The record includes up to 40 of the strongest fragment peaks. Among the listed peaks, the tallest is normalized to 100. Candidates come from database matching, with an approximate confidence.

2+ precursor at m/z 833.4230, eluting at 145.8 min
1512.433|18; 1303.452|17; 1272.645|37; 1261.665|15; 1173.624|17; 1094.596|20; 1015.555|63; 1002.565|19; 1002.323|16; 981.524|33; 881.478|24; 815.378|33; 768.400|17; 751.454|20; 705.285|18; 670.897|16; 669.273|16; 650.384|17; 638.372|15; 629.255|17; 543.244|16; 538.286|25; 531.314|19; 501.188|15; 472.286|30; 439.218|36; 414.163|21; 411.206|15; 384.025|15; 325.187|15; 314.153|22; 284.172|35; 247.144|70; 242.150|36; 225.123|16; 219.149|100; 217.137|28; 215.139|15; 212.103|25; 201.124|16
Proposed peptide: PGGSDSALTLQTVYEK
P(correct): 85%
Share of listed intensity explained: 17%
Bonds covered: 7 of 15
Protein: Ribulose bisphosphate carboxylase-like protein (CT1772, Q8KBL4)
Organism: Chlorobaculum tepidum
Specificity: one end was not made by the enzyme
Order taken from the database: P1-G3, S4-D5, T9-T12, Y14-K16
Assigned peaks:
- 212.103: b(3)
- 414.163: b(5)
- 439.218: y(3)
- 501.188: b(6)
- 538.286: y(4)
- 981.524: y(8)
- 1094.596: y(9)

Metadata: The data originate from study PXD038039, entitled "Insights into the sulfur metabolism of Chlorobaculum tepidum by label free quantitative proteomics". Sample source (organism): Chlorobaculum tepidum TLS. Conditions of this sample: material: whole cell lysate; time: 20 hours post incubation. The protein sample was treated with trypsin for digestion. Method used for fragmentation: HCD.